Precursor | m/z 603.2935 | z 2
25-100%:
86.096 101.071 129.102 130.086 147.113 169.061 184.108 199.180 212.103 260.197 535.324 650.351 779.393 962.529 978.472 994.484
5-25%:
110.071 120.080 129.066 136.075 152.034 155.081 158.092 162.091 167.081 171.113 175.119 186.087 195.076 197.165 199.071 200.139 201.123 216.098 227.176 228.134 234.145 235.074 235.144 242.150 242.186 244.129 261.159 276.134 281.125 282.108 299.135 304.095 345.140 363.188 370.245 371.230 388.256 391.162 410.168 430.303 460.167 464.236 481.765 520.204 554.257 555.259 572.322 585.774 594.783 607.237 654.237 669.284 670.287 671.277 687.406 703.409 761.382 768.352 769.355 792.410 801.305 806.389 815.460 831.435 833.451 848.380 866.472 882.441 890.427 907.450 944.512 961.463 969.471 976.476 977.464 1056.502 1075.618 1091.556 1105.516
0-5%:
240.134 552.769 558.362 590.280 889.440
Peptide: [Delta:H(2)C(2)]-GQSQEDFQLK (moderate)
Observed mass: 1204.572 Da
Ion assignments:
86.096,Imm-L/I
101.071,Imm-Q
120.080,Imm-F
129.102,y1-H2O
130.086,y1-NH3
147.113,y1
184.108,a2
195.076,b2-NH3
212.103,b2
216.098,internal-QS
242.150,internal-QL
242.186,y2-H2O
260.197,y2
276.134,internal-FQ
281.125,b3-H2O
282.108,b3-NH3
299.135,b3
345.140,internal-SQE
370.245,y3-H2O
371.230,y3-NH3
388.256,y3
391.162,internal-DFQ
410.168,b4-NH3
460.167,internal-SQED
520.204,internal-QEDF
535.324,y4
552.769,y9-H2O^2+
594.783,prec-NH3^2+
650.351,y5
654.237,b6-NH3
761.382,y6-H2O
779.393,y6
801.305,b7-NH3
889.440,y7-H2O
890.427,y7-NH3
907.450,y7
976.476,y8-H2O
977.464,y8-NH3
994.484,y8
1105.516,y9-NH3

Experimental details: The sample is from Prevotella intermedia ATCC 25611 = DSM 20706. Anaerobic culture 24 h; membrane, vesicle and culture fluid fractions; partial TFMS deglycosylation; SDS-PAGE into 12 gel segments, in-gel trypsin digestion; nanoLC-MS/MS on Orbitrap Fusion Lumos with FAIMS (-25/-45 V), HCD and targeted CID. Proteolysis was carried out with trypsin. Instrument: Orbitrap Fusion Lumos.